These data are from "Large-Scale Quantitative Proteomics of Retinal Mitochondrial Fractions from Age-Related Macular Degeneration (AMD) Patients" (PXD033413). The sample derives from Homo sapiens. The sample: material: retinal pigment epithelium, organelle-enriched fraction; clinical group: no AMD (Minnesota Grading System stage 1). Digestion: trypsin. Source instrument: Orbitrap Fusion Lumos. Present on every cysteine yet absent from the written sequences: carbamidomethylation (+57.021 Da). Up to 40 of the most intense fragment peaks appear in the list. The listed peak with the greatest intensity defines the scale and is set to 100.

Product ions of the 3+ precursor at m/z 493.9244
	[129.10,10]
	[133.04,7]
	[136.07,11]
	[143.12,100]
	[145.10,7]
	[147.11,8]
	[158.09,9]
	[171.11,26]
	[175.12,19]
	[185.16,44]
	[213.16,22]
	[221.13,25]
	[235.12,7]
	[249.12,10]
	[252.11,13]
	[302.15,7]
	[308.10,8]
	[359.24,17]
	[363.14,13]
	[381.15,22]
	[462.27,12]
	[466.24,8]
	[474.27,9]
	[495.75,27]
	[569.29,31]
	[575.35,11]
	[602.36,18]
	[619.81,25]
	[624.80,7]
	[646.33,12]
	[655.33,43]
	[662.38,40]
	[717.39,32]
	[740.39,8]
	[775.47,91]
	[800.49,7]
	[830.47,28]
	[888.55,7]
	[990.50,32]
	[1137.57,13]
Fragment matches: y1 175.12, y3 359.24, y4 474.27, y5 602.36, y6 717.39, y7 830.47, y8 990.50, y8 2+ 495.75, y9 1137.57, y9 2+ 569.29, y10 2+ 619.81, y11 2+ 655.33, b2 171.11, y1-NH3 158.09, y11-H2O 2+ 646.33, a2 143.12, int. TF-CO 221.13, int. TF 249.12, int. FC 308.10, immonium C(cam) 133.04
Candidate peptides:
1. GLATFCLDKDALR | 99%
Mods: only the fixed ones
Theoretical neutral mass: 1478.7551 Da
Precursor error: -2.6 ppm
Intensity explained: 58%
Bond coverage: 10 of 12
Species: Homo sapiens
Measured neutral mass: 1478.751 Da
Order not shown by the fragments: G1-L2, A11-L12